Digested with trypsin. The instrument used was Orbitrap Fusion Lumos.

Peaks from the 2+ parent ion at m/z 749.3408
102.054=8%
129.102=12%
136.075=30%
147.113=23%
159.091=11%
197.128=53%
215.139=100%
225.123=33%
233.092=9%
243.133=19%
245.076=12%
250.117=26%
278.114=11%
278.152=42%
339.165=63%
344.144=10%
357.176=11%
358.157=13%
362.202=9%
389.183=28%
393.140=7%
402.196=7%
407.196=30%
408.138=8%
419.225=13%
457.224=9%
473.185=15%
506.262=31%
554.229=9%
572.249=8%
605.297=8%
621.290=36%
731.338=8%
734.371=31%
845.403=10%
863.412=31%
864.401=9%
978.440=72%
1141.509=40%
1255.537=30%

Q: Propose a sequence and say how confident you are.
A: {"ELNYDELDVEMK": "99%"}

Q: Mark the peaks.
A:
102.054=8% [a1]
129.102=12% [y1-H2O]
136.075=30% [imm Y]
147.113=23% [y1]
159.091=11% [unassigned]
197.128=53% [unassigned]
215.139=100% [a2]
225.123=33% [b2-H2O]
233.092=9% [unassigned]
243.133=19% [b2]
245.076=12% [int DE]
250.117=26% [int NY-CO]
278.114=11% [int NY]
278.152=42% [y2]
339.165=63% [b3-H2O]
344.144=10% [int DVE]
357.176=11% [b3]
358.157=13% [int DEL]
362.202=9% [unassigned]
389.183=28% [y3-H2O]
393.140=7% [int NYD]
402.196=7% [unassigned]
407.196=30% [y3]
408.138=8% [int YDE]
419.225=13% [unassigned]
457.224=9% [unassigned]
473.185=15% [int DELD]
506.262=31% [y4]
554.229=9% [unassigned]
572.249=8% [unassigned]
605.297=8% [unassigned]
621.290=36% [y5]
731.338=8% [unassigned]
734.371=31% [y6]
845.403=10% [y7-H2O]
863.412=31% [y7]
864.401=9% [unassigned]
978.440=72% [y8]
1141.509=40% [y9]
1255.537=30% [y10]

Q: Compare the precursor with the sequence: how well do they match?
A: The error is -2.3 ppm, given a calculated m/z of 749.3425.

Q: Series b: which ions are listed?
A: b2 and b3.

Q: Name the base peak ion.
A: The ion at m/z 215.139 is a2, corresponding to the first 2 residues (EL), charge 1+, minus CO.